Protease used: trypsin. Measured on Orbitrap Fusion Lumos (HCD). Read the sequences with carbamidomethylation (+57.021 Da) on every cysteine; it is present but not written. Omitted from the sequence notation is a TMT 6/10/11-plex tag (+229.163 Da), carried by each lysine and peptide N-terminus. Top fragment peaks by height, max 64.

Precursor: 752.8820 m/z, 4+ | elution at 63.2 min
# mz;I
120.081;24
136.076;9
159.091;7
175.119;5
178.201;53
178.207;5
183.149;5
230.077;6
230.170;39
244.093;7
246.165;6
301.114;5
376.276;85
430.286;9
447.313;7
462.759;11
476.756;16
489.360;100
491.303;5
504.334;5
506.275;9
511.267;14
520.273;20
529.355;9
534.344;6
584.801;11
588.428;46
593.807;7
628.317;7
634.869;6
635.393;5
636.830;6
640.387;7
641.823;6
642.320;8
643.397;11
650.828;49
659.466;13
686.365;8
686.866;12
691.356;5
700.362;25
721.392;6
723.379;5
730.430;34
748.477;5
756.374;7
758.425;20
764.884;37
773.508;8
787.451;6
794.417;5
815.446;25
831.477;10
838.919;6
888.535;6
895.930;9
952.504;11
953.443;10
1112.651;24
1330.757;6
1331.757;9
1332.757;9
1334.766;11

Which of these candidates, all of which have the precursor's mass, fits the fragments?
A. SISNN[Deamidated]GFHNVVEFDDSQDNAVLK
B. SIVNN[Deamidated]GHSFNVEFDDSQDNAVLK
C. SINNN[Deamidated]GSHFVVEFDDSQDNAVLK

SIVNN[Deamidated]GHSFNVEFDDSQDNAVLK (B). The b and y ion matches total 12 for A, 20 for B and 12 for C.

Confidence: 98%
Fragment annotation:
ion	m/z
y1 +K	376.276
y2 +L	489.360
y3 +V	588.428
y4 +A	659.466
y5 +N	773.508
y6 +D	888.535
b2 +SI	430.286
b3 +V	529.355
b4 +N	643.397
b5 +N[Deamidated]	758.425
b6 +G	815.446
b7 +H	952.504
b7++	476.756
b8++ +S	520.273
b9++ +F	593.807
b10++ +N	650.828
b11++ +V	700.362
b12++ +E	764.884
b14++ +FD	895.930
b15++ +D	953.443
b8-H2O++	511.267
b9-H2O++	584.801
b10-H2O++	641.823
b10-NH3++	642.320
b11-H2O++	691.356
b12-NH3++	756.374
a5	730.430
a6	787.451
NN[Deamidated] internal	230.077
QD internal	244.093
DNA internal	301.114
immonium F	120.081
cleaved tag	230.170